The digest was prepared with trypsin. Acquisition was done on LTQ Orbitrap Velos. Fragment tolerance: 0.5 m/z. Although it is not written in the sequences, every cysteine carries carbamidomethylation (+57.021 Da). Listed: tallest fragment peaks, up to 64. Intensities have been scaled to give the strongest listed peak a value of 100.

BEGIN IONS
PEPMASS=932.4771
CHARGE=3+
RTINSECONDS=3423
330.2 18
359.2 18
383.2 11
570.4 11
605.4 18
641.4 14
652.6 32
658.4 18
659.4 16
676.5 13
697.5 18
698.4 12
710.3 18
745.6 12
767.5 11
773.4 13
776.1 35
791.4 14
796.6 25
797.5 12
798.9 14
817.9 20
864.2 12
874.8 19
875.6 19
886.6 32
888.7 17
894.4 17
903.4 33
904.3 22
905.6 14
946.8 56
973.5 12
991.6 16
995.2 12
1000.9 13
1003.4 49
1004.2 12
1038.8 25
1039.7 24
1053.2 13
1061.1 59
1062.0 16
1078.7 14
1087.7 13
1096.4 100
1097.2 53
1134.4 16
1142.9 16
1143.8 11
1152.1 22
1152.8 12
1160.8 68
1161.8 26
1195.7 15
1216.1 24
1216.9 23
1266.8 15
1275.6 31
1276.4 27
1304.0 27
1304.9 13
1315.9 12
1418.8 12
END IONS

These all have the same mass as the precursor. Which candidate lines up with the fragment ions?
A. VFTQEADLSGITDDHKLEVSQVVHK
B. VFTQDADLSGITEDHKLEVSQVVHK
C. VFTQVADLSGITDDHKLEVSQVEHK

Option A: VFTQEADLSGITDDHKLEVSQVVHK. b and y ions with a match: 24 for A, 11 for B and 6 for C.

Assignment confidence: 99%
Assigned peaks: 330.2 (b3-H2O) | 383.2 (y3) | 605.4 (b5) | 652.6 (y11++) | 658.4 (b6-H2O) | 676.5 (b6) | 697.5 (y6) | 710.3 (y12++) | 767.5 (y13++) | 773.4 (b7-H2O) | 791.4 (b7) | 796.6 (y7) | 797.5 (y7 13C) | 874.8 (y15++) | 886.6 (b8-H2O) | 903.4 (y16++) | 946.8 (y17++) | 991.6 (b9) | 1000.9 (b18++) | 1003.4 (y18++) | 1038.8 (y9) | 1096.4 (y20++) | 1160.8 (y21++) | 1275.6 (y23++) | 1304.0 (y11) | 1304.9 (y11 13C) | 1418.8 (y12)